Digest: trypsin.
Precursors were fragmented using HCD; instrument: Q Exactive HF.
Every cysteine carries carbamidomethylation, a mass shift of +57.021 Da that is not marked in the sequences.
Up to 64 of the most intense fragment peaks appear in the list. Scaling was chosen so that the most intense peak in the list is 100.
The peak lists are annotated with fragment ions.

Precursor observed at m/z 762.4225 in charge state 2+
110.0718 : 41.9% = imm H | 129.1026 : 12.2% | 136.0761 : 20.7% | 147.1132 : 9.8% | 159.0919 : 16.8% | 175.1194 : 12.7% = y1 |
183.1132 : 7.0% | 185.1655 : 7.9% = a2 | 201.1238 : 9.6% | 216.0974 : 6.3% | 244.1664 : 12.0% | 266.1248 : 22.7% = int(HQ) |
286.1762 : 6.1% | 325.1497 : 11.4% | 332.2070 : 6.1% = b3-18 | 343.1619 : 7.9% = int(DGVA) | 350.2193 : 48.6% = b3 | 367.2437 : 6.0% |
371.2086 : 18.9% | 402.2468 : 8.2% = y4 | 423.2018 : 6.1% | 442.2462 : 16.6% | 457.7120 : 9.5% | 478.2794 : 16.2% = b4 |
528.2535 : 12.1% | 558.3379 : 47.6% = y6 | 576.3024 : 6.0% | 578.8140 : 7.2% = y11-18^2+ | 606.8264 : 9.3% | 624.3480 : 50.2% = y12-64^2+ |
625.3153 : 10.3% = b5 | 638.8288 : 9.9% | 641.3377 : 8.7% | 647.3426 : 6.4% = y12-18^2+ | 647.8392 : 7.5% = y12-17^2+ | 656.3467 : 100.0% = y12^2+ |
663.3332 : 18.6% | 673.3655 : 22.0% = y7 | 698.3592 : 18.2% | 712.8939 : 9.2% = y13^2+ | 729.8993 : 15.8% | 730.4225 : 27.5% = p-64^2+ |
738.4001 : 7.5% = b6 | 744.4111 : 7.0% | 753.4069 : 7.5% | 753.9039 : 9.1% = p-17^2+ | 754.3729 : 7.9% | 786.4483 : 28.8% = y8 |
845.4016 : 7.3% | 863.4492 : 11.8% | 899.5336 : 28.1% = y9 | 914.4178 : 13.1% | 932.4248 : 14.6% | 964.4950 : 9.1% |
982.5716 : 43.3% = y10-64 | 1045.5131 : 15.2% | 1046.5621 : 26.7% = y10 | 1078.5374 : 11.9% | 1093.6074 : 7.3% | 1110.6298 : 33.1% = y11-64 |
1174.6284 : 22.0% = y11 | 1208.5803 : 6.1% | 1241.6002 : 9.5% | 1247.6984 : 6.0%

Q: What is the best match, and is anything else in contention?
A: {"VIHQM(+15.99)IIDGVAGVR": "99%"}

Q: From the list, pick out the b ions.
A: b3, b4, b5 and b6.

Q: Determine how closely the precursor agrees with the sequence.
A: Error +1.0 ppm vs. calculated m/z 762.4218.